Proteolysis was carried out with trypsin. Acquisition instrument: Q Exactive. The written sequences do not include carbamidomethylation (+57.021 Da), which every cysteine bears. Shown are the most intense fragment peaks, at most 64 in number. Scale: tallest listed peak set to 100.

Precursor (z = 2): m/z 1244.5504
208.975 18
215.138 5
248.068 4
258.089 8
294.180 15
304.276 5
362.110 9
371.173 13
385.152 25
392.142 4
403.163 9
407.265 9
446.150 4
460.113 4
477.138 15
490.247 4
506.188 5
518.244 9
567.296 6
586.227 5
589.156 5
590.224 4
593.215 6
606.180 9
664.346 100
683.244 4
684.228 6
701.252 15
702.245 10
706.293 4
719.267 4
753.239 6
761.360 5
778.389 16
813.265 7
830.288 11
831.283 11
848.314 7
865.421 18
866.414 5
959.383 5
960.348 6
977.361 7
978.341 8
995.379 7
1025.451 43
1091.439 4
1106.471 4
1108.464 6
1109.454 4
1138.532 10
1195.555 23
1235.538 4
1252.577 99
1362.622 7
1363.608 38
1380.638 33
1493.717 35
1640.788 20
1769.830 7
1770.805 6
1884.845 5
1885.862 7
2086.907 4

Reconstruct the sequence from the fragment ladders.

The 2+ precursor at m/z 1244.5504 corresponds to a neutral mass of 2487.086 Da.

From a start of water plus a proton (19.018), the y ions read from the C-terminal end:
y2 294.180: +275.162 = a gap that may be F + K (this step gives no order)
y3 407.265: +113.085 = L/I
y4 567.296: +160.031 = C(+57.02)
y5 664.346: +97.050 = P
y6 778.389: +114.043 = N
y7 865.421: +87.032 = S
y8 1025.451: +160.030 = C(+57.02)
y9 1138.532: +113.081 = L/I
y10 1195.555: +57.023 = G
y11 1252.577: +57.022 = G
y12 1380.638: +128.061 = Q
y13 1493.717: +113.079 = L/I
y14 1640.788: +147.071 = F
y15 1769.830: +129.042 = E
y16 1884.845: +115.015 = D
Difference between MH+ and the last y ion: 603.25 = a gap of unknown composition

b ladder from the N-terminus, baseline proton = 1.007:
b 403.163: +402.156 = a gap of unknown composition
b 719.267: +316.104 = a gap of unknown composition
b 848.314: +129.047 = E
b 995.379: +147.065 = F
b 1108.464: +113.085 = L/I

Given the precursor mass, the b ion at 403.163 and the y ion at 1884.845 break bonds that are 201.09 apart: a gap that may be N + S (this step gives no order)

Reading, N- to C-terminus: [gap 402.156][gap 201.09]DEFLQGGLCSNPCL[gap 275.162] (unresolved stretches are given as masses). L is written for L/I.

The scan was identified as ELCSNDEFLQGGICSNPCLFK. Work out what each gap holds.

The gap of 402.156 is ELC[Carbamidomethyl], calculated 402.157.
The gap of 201.09 is SN, calculated 201.075.
The gap of 275.162 is FK, calculated 275.163.
The peptide's calculated mass is 2487.087 Da.

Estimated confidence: 99%
Annotation:
m/z 664.346: y5
m/z 1252.577: y11
m/z 1025.451: y8
m/z 1363.608: y12-17
m/z 1493.717: y13
m/z 1380.638: y12
m/z 385.152: b3-18
m/z 1195.555: y10
m/z 1640.788: y14
m/z 865.421: y7
m/z 778.389: y6
m/z 294.180: y2
m/z 701.252: b6-18
m/z 477.138: int CSND
m/z 371.173: int PCL
m/z 831.283: b7-17
m/z 830.288: b7-18
m/z 1138.532: y9
m/z 702.245: b6-17
m/z 362.110: int CSN
m/z 407.265: y3
m/z 518.244: int PCLF
m/z 403.163: b3
m/z 258.089: int PC
m/z 978.341: b8-17
m/z 977.361: b8-18
m/z 995.379: b8
m/z 1362.622: y12-18
m/z 1769.830: y15
m/z 848.314: b7
m/z 1885.862: y16 iso1
m/z 567.296: y4
m/z 1108.464: b9
m/z 586.227: b5-18
m/z 1884.845: y16
m/z 761.360: y6-17
m/z 506.188: int NDEF
m/z 215.138: a2
m/z 446.150: int SNDE
m/z 1235.538: prec-18^2+
m/z 392.142: int DEF
m/z 719.267: b6
m/z 1091.439: b9-17
m/z 248.068: int CS